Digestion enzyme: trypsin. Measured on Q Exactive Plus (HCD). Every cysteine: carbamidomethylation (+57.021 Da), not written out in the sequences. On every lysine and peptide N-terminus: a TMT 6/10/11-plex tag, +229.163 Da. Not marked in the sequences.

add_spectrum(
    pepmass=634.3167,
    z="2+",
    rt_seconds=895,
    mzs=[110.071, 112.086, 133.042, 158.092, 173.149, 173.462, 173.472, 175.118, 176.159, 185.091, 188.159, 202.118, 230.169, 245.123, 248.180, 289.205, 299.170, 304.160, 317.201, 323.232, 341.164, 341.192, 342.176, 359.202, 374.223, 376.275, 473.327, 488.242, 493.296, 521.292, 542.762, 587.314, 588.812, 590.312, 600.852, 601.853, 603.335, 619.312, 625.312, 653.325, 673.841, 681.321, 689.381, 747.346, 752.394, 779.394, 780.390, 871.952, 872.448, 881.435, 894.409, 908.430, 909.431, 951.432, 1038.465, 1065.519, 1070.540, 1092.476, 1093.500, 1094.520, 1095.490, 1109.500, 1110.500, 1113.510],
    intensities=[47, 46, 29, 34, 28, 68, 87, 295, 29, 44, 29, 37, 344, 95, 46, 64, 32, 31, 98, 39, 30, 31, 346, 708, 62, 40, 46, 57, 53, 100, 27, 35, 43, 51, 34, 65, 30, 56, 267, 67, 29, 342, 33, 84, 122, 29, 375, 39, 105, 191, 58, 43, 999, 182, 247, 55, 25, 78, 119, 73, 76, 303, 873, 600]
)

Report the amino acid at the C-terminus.
R = arginine.

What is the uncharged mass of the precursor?
The value is 1266.619 Da, the product of (m/z − 1.00728) and 2.

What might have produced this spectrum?
SGFCVEPSR [99%]

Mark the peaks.
112.086 = immonium R-NH3 | 133.042 = immonium C(cam) | 158.092 = y(1)-NH3 | 175.118 = y(1) | 185.091 = internal PS | 230.169 = tag ion | 245.123 = y(2)-NH3 | 289.205 = a(1) | 317.201 = b(1) | 341.192 = y(3)-H2O | 342.176 = y(3)-NH3 | 359.202 = y(3) | 374.223 = b(2) | 488.242 = y(4) | 493.296 = a(3) | 521.292 = b(3) | 587.314 = y(5) | 625.312 = precursor-H2O++ | 653.325 = a(4) | 681.321 = b(4) | 747.346 = y(6) | 752.394 = a(5) | 780.390 = b(5) | 881.435 = a(6) | 894.409 = y(7) | 909.431 = b(6) | 951.432 = y(8)